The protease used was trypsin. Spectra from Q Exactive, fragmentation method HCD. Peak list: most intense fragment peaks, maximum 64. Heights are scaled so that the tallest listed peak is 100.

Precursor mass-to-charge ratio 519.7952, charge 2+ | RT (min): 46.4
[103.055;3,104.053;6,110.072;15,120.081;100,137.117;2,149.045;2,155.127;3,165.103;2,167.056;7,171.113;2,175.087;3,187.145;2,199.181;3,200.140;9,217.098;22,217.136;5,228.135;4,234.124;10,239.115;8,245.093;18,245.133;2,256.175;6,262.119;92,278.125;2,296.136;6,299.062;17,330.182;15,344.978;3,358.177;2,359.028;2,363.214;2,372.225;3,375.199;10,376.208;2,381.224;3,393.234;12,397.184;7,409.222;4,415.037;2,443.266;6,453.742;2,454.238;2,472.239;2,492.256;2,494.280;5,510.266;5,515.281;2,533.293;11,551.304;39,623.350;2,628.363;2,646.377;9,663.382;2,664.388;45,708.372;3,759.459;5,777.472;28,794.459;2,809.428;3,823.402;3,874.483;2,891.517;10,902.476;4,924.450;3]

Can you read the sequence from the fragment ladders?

Charge 2+ and m/z 519.7952 put the neutral mass of the precursor at 1037.576 Da.

y ions: C-terminus first, starting mass water plus a proton (19.018):
y1 155.127: +136.109 = K(+8.01)
y2 256.175: +101.048 = T
y3 393.234: +137.059 = H
y4 494.280: +101.046 = T
y5 551.304: +57.024 = G
y6 664.388: +113.084 = L/I
y7 777.472: +113.084 = L/I
y8 891.517: +114.045 = N
Last y -> MH+ (whole peptide): 147.07 = F

Series: b; read from: N-terminus; start: a proton (1.007):
b2 262.119: +261.112 = maybe F + N; order not shown
b3 375.199: +113.080 = L/I

FNILGTHTK(+8), calculated mass 1037.575 Da, is the peptide that was matched. The mass differences alone cannot distinguish L from I.

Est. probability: 99%
Annotation:
| m/z | ion |
|---|---|
| 155.127 | y1 +K(+8) |
| 256.175 | y2 +T |
| 393.234 | y3 +H |
| 494.280 | y4 +T |
| 551.304 | y5 +G |
| 664.388 | y6 +L |
| 777.472 | y7 +I |
| 891.517 | y8 +N |
| 262.119 | b2 +FN |
| 375.199 | b3 +I |
| 137.117 | y1-H2O |
| 376.208 | y3-NH3 |
| 533.293 | y5-H2O |
| 646.377 | y6-H2O |
| 759.459 | y7-H2O |
| 874.483 | y8-NH3 |
| 245.093 | b2-NH3 |
| 358.177 | b3-NH3 |
| 234.124 | a2 |
| 171.113 | internal LG |
| 200.140 | internal NI-CO |
| 228.135 | internal NI |
| 239.115 | internal TH |
| 278.125 | internal GTH-H2O |
| 296.136 | internal GTH |
| 397.184 | internal GTHT |
| 409.222 | internal LGTH |
| 110.072 | imm. H |
| 120.081 | imm. F |